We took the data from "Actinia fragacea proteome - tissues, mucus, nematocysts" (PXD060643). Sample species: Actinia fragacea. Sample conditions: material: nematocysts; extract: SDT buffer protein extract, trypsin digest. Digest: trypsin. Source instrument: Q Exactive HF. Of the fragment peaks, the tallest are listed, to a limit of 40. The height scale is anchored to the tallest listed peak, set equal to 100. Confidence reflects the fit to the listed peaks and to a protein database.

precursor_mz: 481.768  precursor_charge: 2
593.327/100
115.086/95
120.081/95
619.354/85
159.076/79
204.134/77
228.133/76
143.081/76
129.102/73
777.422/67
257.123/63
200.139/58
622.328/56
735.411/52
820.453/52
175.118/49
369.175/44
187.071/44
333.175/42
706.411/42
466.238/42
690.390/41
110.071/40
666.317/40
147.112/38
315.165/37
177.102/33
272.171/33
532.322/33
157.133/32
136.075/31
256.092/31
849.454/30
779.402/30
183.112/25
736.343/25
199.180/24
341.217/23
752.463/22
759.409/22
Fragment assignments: 115.086 = a_2; 120.081 = immonium F; 129.102 = y_1-H2O; 143.081 = b_2; 147.112 = y_1; 204.134 = y_2; 257.123 = b_3; 315.165 = y_3-H2O; 333.175 = y_3; 593.327 = y_5; 706.411 = y_6; 820.453 = y_7
Candidate sequences:
  AANLLFEGK (prob. 99%)
PTMs: none
Calculated monoisotopic mass: 961.5233 Da
Intensity explained: 40%
Precursor neutral mass: 961.521 Da
Order not shown by the fragments: L5-F6
Further peaks fit a co-eluting peptide: INLGVGAYR [z=2] - 175.118 = y_1; 228.133 = b_2; 341.217 = b_3; 466.238 = y_4; 622.328 = y_6; 735.411 = y_7; 849.454 = y_8